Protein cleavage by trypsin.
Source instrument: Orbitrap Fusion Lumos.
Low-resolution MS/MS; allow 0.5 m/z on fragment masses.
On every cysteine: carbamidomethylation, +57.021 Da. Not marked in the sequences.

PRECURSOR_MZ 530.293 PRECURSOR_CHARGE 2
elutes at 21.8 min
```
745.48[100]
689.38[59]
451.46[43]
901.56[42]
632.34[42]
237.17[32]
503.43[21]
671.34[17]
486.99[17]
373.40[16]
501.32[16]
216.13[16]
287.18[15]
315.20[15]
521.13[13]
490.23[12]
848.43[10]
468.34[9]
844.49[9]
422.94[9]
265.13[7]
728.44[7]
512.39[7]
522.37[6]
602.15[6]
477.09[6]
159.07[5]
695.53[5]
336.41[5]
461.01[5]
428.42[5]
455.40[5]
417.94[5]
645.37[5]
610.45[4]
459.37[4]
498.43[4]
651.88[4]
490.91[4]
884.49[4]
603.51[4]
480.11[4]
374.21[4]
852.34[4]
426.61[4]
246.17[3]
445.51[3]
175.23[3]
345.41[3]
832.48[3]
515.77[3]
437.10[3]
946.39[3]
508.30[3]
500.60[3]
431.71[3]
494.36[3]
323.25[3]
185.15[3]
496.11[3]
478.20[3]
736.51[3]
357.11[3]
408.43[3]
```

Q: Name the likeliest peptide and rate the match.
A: SAGVLEEKAR - 99%

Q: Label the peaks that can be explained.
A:
b2	159.07
y1	175.23
b3	216.13
y2	246.17
a4	287.18
b4	315.20
y6++	373.40
y7++	422.94
b5	428.42
y8++	451.46
y9++	486.99
y4	503.43
parent-H2O++	521.13
y5	632.34
y6-NH3	728.44
y6	745.48
y7	844.49
y8-NH3	884.49
y8	901.56